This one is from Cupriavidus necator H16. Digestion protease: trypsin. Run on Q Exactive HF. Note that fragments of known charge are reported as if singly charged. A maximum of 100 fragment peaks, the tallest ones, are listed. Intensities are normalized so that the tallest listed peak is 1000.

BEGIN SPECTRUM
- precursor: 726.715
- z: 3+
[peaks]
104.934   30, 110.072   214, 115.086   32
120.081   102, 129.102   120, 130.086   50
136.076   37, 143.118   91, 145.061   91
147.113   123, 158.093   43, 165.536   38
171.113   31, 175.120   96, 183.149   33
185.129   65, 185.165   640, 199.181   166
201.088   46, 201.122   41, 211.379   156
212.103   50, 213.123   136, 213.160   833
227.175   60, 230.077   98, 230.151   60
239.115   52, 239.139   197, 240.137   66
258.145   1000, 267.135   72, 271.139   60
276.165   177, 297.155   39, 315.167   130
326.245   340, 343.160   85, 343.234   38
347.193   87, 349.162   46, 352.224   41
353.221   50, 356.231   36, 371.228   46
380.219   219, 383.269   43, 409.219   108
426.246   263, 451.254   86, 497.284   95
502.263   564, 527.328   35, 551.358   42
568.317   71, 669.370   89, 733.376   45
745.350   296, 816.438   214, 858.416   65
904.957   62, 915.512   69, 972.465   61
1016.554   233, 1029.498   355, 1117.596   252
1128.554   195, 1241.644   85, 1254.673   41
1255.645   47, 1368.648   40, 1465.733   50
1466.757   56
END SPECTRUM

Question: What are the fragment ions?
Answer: 175.12 y1 +R, 426.25 y4 +PGP, 497.28 y5 +A, 568.32 y6 +A, 669.37 y7 +T, 816.44 y8 +F, 915.51 y9 +V, 1016.55 y10 +T, 1117.60 y11 +T, 1254.67 y12 +H, 1465.73 y14 +PN, 733.38 y14(2+), 145.06 b2 +SG, 258.15 b3 +L, 371.23 b4 +I, 158.09 y1-17, 409.22 y4-17, 240.14 b3-18, 353.22 b4-18, 230.15 a3, 343.23 a4, 230.08 int GGD, 297.16 int AAPG, 343.16 int IGGD, 349.16 int PNH, 110.07 immonium H, 120.08 immonium F

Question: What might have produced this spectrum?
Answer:
1. SGLIGGDLPNHTTVFTAAPGPR (confidence 99%)

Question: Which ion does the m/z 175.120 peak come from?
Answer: m/z 175.120 is y1: the last residue (R), charge 1+.